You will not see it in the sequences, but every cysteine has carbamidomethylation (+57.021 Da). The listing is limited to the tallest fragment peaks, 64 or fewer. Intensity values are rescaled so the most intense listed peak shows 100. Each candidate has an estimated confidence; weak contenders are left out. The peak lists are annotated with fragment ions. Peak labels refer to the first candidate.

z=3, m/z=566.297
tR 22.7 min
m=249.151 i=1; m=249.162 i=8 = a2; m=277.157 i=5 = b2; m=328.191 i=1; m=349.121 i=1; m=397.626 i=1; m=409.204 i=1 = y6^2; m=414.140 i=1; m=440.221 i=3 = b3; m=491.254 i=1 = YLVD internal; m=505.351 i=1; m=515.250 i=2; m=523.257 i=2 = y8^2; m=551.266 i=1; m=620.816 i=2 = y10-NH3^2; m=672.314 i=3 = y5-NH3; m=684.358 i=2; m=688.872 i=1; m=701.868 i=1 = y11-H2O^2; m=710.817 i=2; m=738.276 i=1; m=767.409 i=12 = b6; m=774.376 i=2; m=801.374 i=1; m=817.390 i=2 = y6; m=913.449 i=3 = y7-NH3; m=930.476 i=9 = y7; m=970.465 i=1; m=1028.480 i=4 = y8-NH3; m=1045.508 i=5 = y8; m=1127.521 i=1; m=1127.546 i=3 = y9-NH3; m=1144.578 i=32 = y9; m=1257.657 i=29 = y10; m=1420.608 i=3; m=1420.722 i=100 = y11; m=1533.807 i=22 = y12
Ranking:
  YLYLVDLQDRNER	near certain, 99%
Bonds covered: 7 of 12
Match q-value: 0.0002
Neutral mass: 1695.869 Da

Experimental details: Digestion of the proteins employed trypsin. Instrument used: timsTOF Pro.